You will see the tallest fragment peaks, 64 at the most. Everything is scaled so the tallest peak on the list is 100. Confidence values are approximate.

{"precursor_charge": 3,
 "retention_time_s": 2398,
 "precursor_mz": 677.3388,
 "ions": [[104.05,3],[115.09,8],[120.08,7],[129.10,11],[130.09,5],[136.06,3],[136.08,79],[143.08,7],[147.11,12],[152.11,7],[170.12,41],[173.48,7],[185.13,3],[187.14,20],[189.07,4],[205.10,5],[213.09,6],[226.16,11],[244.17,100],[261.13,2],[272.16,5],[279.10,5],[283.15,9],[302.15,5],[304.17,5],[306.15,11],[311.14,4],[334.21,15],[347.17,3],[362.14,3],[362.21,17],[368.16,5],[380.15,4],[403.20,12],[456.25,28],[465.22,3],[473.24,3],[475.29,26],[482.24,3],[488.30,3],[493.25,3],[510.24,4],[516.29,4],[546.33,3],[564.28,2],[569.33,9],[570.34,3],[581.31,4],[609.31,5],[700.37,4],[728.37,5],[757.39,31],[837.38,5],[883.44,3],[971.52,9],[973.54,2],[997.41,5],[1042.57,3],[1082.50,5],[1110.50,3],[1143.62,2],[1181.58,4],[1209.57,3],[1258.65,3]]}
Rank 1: AAYFGVYDTAK[+86.0368]GMLPDPK
Certainty: strong, 90%
Formula: C94H140N20O28S
Monoisotopic mass: 2028.9867 Da
Bond coverage: 14 of 17
Source protein: ADP/ATP translocase 1 (Slc25a4, P48962)
Species: Mus musculus
Measured neutral mass: 2028.995 Da
Order not shown by the fragments: F4-G5, P15-D16
Matched peaks:
mz,ion
104.05,imm M
115.09,a_2
120.08,imm F
129.10,y_1-H2O
130.09,y_1-NH3
136.08,imm Y
143.08,b_2
147.11,y_1
189.07,int(GM)
205.10,int(FG)
213.09,int(PD)
226.16,y_2-H2O
244.17,y_2
272.16,int(K[+86.0368]G)
279.10,int(YD)
283.15,int(YF-CO)
302.15,int(GML)
304.17,int(FGV)
306.15,b_3
311.14,int(YF)
362.14,int(YDT-H2O)
368.16,int(YFG)
380.15,int(YDT)
403.20,int(K[+86.0368]GM)
456.25,y_4
482.24,a_5
510.24,b_5
569.33,y_5
581.31,a_6
609.31,b_6
700.37,y_6
757.39,y_7
971.52,y_8
1042.57,y_9
1143.62,y_10
1258.65,y_11

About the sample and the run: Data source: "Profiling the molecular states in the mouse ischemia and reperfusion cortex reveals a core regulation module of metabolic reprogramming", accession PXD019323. The analysed material came from Mus musculus. enzyme=trypsin. The mass spectrometer used was Q Exactive Plus, with HCD as the fragmentation method.